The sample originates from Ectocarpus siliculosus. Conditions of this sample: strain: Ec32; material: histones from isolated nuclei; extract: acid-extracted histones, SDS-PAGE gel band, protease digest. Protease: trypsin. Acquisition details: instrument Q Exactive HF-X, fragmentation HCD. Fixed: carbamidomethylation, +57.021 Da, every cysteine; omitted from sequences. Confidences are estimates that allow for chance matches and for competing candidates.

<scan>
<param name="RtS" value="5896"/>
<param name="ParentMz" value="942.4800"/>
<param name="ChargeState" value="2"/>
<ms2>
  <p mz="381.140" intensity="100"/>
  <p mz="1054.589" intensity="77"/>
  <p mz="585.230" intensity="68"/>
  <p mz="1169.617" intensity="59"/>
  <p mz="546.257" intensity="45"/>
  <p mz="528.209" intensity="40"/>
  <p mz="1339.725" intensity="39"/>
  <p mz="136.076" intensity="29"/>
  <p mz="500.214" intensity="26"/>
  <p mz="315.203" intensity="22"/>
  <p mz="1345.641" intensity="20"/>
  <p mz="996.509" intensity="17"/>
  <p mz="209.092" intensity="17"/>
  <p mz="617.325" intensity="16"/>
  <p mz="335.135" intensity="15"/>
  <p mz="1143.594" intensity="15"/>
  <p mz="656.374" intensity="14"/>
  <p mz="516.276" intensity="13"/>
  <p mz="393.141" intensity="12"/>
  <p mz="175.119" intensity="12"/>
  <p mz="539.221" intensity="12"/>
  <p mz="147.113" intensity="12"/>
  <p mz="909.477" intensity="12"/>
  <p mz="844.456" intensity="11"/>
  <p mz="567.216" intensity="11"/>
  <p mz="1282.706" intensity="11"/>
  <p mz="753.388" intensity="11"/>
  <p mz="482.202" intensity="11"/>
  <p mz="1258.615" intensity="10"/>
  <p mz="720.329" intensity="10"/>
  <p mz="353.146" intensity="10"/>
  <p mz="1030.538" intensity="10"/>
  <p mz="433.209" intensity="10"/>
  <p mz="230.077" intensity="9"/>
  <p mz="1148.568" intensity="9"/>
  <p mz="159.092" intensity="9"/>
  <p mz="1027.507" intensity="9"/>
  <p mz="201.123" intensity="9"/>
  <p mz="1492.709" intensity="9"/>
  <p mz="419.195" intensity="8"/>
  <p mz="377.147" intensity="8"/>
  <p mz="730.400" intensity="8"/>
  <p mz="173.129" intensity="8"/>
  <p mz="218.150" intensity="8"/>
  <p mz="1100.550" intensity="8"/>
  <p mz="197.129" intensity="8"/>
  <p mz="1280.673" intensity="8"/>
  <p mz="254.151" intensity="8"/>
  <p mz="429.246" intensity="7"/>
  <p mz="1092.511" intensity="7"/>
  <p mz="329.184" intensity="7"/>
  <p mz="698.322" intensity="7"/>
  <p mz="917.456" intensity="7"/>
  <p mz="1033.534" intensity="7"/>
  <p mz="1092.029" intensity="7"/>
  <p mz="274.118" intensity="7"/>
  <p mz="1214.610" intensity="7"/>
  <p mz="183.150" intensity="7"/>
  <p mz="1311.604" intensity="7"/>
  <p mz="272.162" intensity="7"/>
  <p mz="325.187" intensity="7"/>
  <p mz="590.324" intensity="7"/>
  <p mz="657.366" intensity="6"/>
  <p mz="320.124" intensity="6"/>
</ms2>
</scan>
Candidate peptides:
1. QPGDFGLDPLNLTSNPAK: confident
PTMs: none
Mass error: +1.6 ppm
Explained intensity: 53%
From protein: Light harvesting complex protein (LHCP49, D7G3A4)
Species: Ectocarpus siliculosus
Precursor neutral mass: 1882.945 Da
Order not fixed by the main ion series: Q1-F5, P9-L10, N11-L12
Fragment ions: y1 = 147.11; y2-NH3 = 201.12; b2-NH3 = 209.09; y2 = 218.15; y3 = 315.20; int(GDF) = 320.12; int(PLN) = 325.19; int(NLT) = 329.18; int(GDFG) = 377.15; b4-NH3 = 381.14; y4 = 429.25; int(DFGL) = 433.21; y5 = 516.28; b5-NH3 = 528.21; b6-NH3 = 585.23; y6 = 617.33; y8 = 844.46; y10 = 1054.59; y11 = 1169.62; y12 = 1282.71; y13 = 1339.73